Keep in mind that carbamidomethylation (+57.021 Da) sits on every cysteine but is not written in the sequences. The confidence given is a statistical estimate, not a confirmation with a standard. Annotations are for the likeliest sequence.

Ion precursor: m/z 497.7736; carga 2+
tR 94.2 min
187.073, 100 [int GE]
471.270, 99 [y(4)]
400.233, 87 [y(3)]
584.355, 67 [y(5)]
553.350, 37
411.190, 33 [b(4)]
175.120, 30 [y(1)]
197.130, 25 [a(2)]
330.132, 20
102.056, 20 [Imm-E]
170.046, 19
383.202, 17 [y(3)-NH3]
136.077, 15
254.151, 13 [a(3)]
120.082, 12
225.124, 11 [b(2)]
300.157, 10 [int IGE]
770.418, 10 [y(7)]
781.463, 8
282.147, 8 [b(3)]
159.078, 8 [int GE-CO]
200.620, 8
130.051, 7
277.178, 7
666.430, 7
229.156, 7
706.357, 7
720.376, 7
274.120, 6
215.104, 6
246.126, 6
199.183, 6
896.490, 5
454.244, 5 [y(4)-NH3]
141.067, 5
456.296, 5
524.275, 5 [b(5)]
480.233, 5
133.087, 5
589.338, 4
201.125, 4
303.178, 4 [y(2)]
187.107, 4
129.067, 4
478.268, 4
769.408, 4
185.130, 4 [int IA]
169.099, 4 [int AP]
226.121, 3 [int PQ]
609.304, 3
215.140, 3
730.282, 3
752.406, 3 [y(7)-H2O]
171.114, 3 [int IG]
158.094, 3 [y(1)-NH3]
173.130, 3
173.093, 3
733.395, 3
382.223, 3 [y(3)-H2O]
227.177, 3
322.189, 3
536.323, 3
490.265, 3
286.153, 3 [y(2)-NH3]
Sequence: (pyro)-QIGEIAPQR
ID confidence: secure, 99%
Other contenders: n/a
PTMs: cyclisation to pyroglutamate on the N-terminus; Matched intensity: 69%; Bonds covered: 7 of 8; From protein: FAST kinase domain-containing protein 5, mitochondrial (FASTKD5, Q7L8L6); Organism: Homo sapiens

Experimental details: Sample organism: Homo sapiens. The sample: method: Q Exactive, LC-MS/MS. Digestion of the proteins employed trypsin. Fragmentation was carried out by HCD.